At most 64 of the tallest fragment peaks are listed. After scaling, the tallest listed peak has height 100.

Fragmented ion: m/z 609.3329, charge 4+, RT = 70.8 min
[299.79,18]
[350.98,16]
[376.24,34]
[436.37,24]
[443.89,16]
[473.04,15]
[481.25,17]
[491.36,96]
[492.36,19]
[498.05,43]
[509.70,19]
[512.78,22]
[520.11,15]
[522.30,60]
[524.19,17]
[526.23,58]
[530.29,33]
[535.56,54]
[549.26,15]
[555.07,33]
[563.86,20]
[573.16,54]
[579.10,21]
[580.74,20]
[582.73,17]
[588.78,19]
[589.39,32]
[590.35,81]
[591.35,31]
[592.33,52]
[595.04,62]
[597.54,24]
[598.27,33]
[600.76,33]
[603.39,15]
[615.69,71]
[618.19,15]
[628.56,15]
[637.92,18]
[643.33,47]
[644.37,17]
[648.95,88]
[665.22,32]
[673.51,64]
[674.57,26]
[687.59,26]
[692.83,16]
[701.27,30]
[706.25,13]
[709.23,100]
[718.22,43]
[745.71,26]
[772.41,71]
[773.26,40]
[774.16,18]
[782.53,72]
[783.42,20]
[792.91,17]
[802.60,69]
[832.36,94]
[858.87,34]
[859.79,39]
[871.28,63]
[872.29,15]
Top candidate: unidentified
Observed mass: 2433.302 Da

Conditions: Species in the dataset: Homo sapiens and Mus musculus. Recorded for this sample: material: sorted blood reticulocytes; method: TMT multiplexed, SPS-MS3 with FAIMS; fraction: BPRP fraction 06. The digest was prepared with trypsin. Frag. method: CID. Low-resolution MS/MS; allow 0.5 m/z on fragment masses.